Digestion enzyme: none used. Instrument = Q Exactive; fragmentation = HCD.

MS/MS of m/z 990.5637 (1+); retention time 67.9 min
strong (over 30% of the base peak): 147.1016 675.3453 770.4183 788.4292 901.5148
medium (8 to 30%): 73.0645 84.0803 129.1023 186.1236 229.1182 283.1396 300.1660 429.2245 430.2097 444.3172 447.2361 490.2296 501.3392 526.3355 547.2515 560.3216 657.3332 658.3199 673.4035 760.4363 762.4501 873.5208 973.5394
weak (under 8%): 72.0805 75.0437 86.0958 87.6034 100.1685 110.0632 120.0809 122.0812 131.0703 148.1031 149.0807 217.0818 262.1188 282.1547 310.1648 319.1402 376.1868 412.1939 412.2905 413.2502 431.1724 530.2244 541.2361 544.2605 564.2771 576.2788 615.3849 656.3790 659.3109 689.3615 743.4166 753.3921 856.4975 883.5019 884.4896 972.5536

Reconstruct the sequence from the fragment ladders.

The neutral mass is 989.556 Da for the 1+ precursor at m/z 990.5637.

Reading the y ions from the C-terminus, with water plus a proton (19.018) as the start:
y ion 444.3172: +425.2994 = a gap of unknown composition
y ion 501.3392: +57.0220 = G
y ion 615.3849: +114.0457 = N
y ion 762.4501: +147.0652 = F
Subtracting the last y ion from MH+: 228.11 = perhaps D + L/I, or E + V (order unknown)

From a start of one proton (1.007), the b ions read from the N-terminal end:
b2 229.1182: +228.1109 = perhaps D + L/I, or E + V, or M + P (order unknown)
b3 376.1868: +147.0686 = F
b4 490.2296: +114.0428 = N
b5 547.2515: +57.0219 = G
b6 675.3453: +128.0938 = K
b7 788.4292: +113.0839 = L/I
b8 901.5148: +113.0856 = L/I
What remains between the final b ion and the whole peptide (MH+, less water)? 71.04 = A

The steps fix <gap 228.1109>FNGKLLA, where a mass stands for residues that they leave open. Any L could be I.

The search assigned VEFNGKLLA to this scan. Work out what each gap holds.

The gap of 228.1109 is VE, calculated 228.111.
The peptide's calculated mass is 989.555 Da.

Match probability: 99%
Annotated peaks:
ion	m/z
imm. V	72.0805
imm. K-17	84.0803
imm. L/I	86.0958
imm. F	120.0809
internal GK	186.1236
b2	229.1182
internal FN	262.1188
internal NGK	300.1660
internal FNG	319.1402
b3	376.1868
internal GKLL	412.2905
internal NGKL	413.2502
y4	444.3172
internal FNGK	447.2361
b4	490.2296
y5	501.3392
b5-17	530.2244
b5	547.2515
y6	615.3849
b6-18	657.3332
b6-17	658.3199
b6	675.3453
a7	760.4363
y7	762.4501
b7-18	770.4183
b7	788.4292
a8	873.5208
b8-18	883.5019
b8-17	884.4896
b8	901.5148
parent-18	972.5536
parent-17	973.5394